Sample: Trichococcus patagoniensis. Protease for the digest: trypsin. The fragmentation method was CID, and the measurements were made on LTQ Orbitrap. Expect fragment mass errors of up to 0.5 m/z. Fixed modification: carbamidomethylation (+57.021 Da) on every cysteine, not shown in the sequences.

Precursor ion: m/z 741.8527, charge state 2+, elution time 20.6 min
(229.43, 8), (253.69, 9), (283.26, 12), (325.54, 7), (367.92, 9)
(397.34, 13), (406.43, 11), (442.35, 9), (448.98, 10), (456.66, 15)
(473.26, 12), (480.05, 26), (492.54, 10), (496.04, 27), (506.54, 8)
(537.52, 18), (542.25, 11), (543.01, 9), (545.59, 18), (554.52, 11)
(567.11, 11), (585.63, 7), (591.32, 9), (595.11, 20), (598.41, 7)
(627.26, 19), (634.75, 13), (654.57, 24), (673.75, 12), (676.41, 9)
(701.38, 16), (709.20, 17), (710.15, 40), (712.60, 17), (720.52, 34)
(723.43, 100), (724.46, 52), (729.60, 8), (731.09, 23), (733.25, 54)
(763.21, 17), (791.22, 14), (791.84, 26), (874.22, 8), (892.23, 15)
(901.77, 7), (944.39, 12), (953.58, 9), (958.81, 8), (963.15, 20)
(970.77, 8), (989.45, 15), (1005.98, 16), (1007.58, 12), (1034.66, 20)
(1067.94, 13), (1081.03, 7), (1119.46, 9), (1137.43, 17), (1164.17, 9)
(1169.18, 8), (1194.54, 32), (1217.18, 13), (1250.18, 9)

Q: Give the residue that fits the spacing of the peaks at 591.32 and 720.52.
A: Measured gap 129.20 versus residue mass 129.04: a match to glutamate (E).

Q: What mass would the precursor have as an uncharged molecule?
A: In daltons, 1481.691, from (m/z − 1.00728) × 2.

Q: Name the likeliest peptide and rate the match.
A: LTMMSQAEANSATK (confident, 99%)

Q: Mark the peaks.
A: 591.32 y6; 720.52 y7; 791.22 y8; 1137.43 y11; 634.75 y12^2; 763.21 b7; 892.23 b8; 963.15 b9; 989.45 y10-NH3; 1119.46 y11-H2O; 874.22 b8-H2O

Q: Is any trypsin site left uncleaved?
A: There are none.

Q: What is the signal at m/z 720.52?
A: m/z 720.52, ion y7, the last 7 residues (EANSATK), charge 1+.

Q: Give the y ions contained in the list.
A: y6, y7, y8, y11 and y12.